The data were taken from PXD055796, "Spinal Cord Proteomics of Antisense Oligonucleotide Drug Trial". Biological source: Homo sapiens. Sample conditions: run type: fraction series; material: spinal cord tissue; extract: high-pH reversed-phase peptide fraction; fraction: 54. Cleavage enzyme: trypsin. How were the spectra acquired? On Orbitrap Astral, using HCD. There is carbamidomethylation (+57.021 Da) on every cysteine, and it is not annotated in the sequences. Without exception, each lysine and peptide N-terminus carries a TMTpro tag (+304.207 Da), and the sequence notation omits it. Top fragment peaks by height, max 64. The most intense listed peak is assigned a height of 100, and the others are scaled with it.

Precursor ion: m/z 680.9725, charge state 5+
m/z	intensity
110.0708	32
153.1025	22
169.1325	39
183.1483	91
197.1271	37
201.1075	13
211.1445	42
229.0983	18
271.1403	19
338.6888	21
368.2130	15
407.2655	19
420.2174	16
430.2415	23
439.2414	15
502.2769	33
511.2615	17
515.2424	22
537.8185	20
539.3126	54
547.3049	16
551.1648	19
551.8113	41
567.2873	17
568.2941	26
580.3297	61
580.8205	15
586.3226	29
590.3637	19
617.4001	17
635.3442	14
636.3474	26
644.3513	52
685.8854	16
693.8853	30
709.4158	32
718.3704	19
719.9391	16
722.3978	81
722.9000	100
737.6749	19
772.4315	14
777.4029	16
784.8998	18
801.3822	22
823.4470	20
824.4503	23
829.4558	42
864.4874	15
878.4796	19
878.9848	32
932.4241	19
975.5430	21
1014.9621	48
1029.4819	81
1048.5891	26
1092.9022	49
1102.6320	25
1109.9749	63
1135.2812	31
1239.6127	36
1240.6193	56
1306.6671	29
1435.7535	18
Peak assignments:
b11++ isotope: 722.9000
b11++: 722.3978
y9+: 1029.4819
b8++: 580.3297
b2+: 539.3126
b9++: 644.3513
b7++: 551.8113
y11+: 1239.6127
b6++: 502.2769
Imm-H: 110.0708
b14++ isotope: 878.9848
b10++: 693.8853
y7+: 801.3822
y9++: 515.2424
b3++: 338.6888
y15++: 823.4470
b14++: 878.4796
y8+: 932.4241
internal GVN: 271.1403
internal VPIP: 407.2655
y13++: 718.3704
y5+: 567.2873
internal PIPVPL: 617.4001
y4+: 420.2174
b9-H2O++: 635.3442
Peptide: YAHLVDVGQVGVNVPIPVPLPMFSFTGSR
Match probability: 99%
Competing matches: -
PTMs: only the fixed ones; Monoisotopic mass: 3399.8338 Da; Precursor error: -2.3 ppm; Bond coverage: 16 of 28; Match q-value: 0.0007; Source protein: Methylmalonate-semialdehyde/malonate-semialdehyde dehydrogenase [acylating], mitochondrial (ALDH6A1, Q02252); Taxon: Homo sapiens; Observed mass: 3399.826 Da